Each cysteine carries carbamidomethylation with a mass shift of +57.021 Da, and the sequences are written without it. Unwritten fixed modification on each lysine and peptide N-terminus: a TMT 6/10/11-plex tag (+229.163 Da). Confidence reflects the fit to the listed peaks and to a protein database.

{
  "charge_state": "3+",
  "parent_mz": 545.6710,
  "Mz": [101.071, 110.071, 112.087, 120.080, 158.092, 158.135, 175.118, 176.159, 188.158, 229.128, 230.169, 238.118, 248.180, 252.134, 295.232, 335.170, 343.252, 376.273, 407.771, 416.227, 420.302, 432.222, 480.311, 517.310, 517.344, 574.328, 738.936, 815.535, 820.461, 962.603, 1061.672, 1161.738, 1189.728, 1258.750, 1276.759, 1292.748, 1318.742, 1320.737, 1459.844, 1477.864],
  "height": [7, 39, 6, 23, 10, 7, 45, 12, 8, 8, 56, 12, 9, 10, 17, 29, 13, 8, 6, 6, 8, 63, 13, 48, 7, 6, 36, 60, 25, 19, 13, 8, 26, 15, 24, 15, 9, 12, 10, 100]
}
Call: IKDFVQSLAR
Assignment confidence: secure
PTMs: only the fixed ones; Monoisotopic mass: 1633.9921 Da; Intensity explained: 45%; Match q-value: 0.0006; From protein: Transmembrane protein 120 homolog (NEMVEDRAFT_v1g189126, A7SF42); Measured neutral mass: 1633.991 Da; Order not fixed by the main ion series: K2-D3, L8-A9
Labelled peaks:
175.118: y1
574.328: y5
820.461: y7
1292.748: y9
343.252: b1
815.535: b3
962.603: b4
1061.672: b5
1189.728: b6
1276.759: b7
158.092: y1-NH3
229.128: y2-NH3
1258.750: b7-H2O
1161.738: a6
101.071: Q immonium
112.087: R-NH3 immonium
120.080: F immonium
230.169: intact tag

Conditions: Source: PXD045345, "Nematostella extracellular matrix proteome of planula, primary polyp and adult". Source species: Nematostella vectensis. The digesting enzyme was trypsin. MS used: Q Exactive.